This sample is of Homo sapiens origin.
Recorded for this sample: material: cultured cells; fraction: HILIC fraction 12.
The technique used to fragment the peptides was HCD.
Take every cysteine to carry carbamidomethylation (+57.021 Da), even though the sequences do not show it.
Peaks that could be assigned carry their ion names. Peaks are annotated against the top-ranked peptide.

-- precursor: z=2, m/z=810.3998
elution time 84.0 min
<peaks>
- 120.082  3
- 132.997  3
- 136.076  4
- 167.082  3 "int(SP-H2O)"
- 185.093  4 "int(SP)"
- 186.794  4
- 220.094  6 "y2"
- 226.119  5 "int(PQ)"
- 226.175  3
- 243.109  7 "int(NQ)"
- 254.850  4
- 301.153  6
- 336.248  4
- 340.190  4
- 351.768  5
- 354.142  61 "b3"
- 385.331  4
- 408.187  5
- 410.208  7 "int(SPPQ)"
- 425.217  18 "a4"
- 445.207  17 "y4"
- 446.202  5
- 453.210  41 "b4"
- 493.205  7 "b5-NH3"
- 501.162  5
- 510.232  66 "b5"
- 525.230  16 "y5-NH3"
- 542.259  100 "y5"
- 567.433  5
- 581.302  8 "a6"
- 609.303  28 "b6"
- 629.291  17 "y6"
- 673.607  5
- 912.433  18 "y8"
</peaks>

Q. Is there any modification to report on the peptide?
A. Yes, list cyclisation to pyroglutamate on the N-terminus.

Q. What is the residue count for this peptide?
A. The peptide has 15 residues.

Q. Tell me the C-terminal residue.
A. Asparagine [N].

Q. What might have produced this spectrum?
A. (pyro)-QNQVGVVPWSPPQSN
Est. probability: 0.99

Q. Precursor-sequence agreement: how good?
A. Theoretical m/z 810.3943; mass error +6.8 ppm.

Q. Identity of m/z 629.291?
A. You are looking at y6 at m/z 629.291, which corresponds to the last 6 residues (SPPQSN), charge 1+.

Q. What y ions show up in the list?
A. y2, y4, y5, y6 and y8.

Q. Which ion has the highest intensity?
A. mz=542.259; ion=y5; description=the last 5 residues (PPQSN), charge 1+